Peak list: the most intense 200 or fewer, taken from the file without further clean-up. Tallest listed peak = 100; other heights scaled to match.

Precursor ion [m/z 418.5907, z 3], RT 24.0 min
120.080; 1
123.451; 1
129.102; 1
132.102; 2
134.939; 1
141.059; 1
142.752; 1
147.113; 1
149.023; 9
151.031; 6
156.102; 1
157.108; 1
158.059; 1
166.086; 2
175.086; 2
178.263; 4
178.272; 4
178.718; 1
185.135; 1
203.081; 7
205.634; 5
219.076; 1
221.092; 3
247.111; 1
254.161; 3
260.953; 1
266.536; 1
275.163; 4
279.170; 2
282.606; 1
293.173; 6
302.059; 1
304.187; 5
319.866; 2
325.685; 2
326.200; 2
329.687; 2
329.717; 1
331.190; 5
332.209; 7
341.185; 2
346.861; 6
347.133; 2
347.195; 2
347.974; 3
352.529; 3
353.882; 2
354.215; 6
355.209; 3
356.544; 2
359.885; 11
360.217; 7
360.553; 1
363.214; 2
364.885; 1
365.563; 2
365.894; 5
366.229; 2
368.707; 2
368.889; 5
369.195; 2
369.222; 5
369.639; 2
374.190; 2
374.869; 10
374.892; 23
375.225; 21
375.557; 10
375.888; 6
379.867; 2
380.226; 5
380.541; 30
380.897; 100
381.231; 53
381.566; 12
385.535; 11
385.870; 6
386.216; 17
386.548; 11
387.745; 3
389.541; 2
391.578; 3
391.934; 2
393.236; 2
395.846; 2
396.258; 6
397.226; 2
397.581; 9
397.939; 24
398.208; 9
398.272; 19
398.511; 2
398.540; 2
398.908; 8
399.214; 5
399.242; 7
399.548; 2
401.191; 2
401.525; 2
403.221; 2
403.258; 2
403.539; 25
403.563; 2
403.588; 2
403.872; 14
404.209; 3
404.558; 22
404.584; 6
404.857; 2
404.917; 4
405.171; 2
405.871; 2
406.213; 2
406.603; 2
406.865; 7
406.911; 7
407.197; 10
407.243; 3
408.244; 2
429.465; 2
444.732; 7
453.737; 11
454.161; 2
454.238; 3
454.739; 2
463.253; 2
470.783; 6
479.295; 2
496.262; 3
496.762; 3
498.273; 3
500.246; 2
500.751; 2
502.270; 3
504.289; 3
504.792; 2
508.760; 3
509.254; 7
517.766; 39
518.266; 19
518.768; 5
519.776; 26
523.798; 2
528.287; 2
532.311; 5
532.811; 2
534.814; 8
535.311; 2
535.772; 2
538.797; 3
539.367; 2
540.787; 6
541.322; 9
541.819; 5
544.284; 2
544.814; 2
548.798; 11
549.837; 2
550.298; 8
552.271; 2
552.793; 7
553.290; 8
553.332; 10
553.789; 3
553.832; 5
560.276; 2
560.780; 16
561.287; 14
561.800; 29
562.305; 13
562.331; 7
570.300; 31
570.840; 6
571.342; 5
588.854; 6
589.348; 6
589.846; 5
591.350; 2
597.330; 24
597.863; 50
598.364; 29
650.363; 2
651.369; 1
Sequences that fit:
* RPRPRKPSFL	0.90
Mods: none | Chemical formula: C57H96N20O12 | Theoretical neutral mass: 1252.7517 Da | Share of listed intensity explained: 3% | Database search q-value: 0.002 | Neutral mass: 1252.750 Da
Explained peaks: 132.10 is y1 +L, 279.17 is y2 +F, 463.25 is y4 +PS, 591.35 is y5 +K, 254.16 is b2 +RP, 205.63 is b3(2+) +R, 332.21 is b5(2+) +PR, 396.26 is b6(2+) +K, 393.24 is b3-17, 387.75 is b6-17(2+), 479.30 is b8-18(2+), 120.08 is immonium F

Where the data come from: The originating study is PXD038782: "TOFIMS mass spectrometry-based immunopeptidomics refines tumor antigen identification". Organism of origin: Homo sapiens. Recorded for this sample: extract: HLA ligand immunoaffinity purification; method: Orbitrap Fusion Lumos DDA. The workflow contained no protease digestion step. Peptides were fragmented with CID.